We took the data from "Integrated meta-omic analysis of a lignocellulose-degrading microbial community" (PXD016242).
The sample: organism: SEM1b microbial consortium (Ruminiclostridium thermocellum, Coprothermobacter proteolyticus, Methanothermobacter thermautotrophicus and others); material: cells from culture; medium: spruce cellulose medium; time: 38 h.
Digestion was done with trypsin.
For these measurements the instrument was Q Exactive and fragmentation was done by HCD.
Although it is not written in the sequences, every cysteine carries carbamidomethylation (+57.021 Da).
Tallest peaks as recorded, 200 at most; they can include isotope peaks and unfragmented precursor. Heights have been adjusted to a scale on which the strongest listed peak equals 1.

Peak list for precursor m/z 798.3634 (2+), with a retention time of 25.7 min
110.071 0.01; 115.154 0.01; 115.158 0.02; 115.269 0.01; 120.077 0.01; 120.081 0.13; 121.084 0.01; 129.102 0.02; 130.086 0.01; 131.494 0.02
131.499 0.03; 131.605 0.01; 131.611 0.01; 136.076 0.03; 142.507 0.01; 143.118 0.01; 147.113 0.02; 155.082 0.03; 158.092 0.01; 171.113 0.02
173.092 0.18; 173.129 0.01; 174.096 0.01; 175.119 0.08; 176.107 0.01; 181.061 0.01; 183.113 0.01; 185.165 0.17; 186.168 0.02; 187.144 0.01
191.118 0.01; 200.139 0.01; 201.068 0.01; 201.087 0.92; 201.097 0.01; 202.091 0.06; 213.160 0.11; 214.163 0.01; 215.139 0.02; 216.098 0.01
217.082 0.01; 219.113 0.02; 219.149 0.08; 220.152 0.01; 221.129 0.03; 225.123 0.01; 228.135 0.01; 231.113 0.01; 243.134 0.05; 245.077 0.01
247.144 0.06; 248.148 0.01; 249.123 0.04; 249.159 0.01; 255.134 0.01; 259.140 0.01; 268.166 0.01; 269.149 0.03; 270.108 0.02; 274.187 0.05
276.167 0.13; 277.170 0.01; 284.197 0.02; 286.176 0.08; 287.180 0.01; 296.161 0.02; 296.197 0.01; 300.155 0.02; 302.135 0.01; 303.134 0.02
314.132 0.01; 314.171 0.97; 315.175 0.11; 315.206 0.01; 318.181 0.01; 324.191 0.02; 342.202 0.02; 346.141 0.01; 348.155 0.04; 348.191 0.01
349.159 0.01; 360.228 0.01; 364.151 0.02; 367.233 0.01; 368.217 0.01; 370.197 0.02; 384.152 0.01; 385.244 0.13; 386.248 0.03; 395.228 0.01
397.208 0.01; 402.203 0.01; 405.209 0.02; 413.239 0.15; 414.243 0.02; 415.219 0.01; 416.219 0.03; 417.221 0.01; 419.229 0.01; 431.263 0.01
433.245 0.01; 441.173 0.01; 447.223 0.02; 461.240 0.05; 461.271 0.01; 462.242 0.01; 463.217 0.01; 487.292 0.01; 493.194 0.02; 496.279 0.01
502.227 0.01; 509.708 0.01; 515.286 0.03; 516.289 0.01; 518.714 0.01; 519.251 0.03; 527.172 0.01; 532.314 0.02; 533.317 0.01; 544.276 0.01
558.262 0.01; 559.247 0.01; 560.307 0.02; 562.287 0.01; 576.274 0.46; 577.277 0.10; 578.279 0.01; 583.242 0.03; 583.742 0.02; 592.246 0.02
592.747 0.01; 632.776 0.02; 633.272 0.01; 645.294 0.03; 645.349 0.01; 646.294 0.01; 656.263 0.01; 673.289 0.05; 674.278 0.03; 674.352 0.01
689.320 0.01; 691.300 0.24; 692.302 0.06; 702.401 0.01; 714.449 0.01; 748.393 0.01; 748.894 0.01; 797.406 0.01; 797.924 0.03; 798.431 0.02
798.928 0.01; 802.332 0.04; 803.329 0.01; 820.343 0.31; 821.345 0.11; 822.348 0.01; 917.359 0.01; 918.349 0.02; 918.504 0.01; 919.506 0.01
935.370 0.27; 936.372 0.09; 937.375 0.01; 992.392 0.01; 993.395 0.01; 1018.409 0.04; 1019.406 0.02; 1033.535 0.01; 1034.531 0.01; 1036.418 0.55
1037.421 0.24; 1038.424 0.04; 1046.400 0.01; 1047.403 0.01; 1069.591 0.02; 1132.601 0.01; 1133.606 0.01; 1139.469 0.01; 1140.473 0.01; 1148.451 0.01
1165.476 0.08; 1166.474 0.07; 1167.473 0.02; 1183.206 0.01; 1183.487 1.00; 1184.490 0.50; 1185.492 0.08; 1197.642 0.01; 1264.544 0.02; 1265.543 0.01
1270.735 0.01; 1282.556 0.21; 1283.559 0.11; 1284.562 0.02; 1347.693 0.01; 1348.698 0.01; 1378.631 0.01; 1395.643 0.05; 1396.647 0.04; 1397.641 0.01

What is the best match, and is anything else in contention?
AELVFTDEN(deam)GNETR
How sure: secure
Not ruled out: n/a

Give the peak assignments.
immonium F 120.081
immonium F M+1 121.084
y1-NH3 158.092
a2 173.092
a2 M+1 174.096
y1 175.119
internal-LV-CO 185.165
internal-LV-CO M+1 186.168
b2 201.087
b2 M+1 202.091
internal-LV 213.160
internal-LV M+1 214.163
internal-EL-CO 215.139
internal-TD 217.082
internal-VF-CO 219.149
internal-VF-CO M+1 220.152
internal-FT-CO 221.129
internal-EL-H2O 225.123
internal-FT-H2O 231.113
internal-EL 243.134
internal-DE 245.077
internal-VF 247.144
internal-VF M+1 248.148
internal-FT 249.123
y2-NH3 259.140
y2 276.167
y2 M+1 277.170
a3 286.176
a3 M+1 287.180
b3-H2O 296.161
b3 314.171
b3 M+1 315.175
internal-ELV-H2O 324.191
internal-ELV 342.202
internal-FTD-H2O 346.141
internal-VFT 348.191
internal-LVF 360.228
internal-FTD 364.151
a4 385.244
a4 M+1 386.248
b4-H2O 395.228
y3 405.209
b4 413.239
b4 M+1 414.243
internal-VFTD 463.217
internal-FTDE 493.194
y4-NH3 502.227
y9-H2O^2+ 509.708
y9^2+ 518.714
y4 519.251
a5 532.314
a5 M+1 533.317
y5-H2O 558.262
y5-NH3 559.247
b5 560.307
y5 576.274
y5 M+1 577.277
y5 M+2 578.279
y10-H2O^2+ 583.242
y10-H2O^2+ M+1 583.742
y10^2+ 592.246
y10^2+ M+1 592.747
y11-H2O^2+ 632.776
y11-H2O^2+ M+1 633.272
y6-H2O 673.289
y6-NH3 674.278
y12-H2O^2+ 689.320
y6 691.300
y6 M+1 692.302
y7-H2O 802.332
y7-H2O M+1 803.329
y7 820.343
y7 M+1 821.345
y7 M+2 822.348
y8-H2O 917.359
y8-NH3 918.349
y8 935.370
y8 M+1 936.372
y8 M+2 937.375
y9-H2O 1018.409
y9-H2O M+1 1019.406
y9 1036.418
y9 M+1 1037.421
y9 M+2 1038.424
y10-H2O 1165.476
y10-H2O M+1 1166.474
y10-H2O M+2 1167.473
y10 1183.487
y10 M+1 1184.490
y10 M+2 1185.492
y11-H2O 1264.544
y11-H2O M+1 1265.543
y11 1282.556
y11 M+1 1283.559
y11 M+2 1284.562
y12 1395.643
y12 M+1 1396.647
y12 M+2 1397.641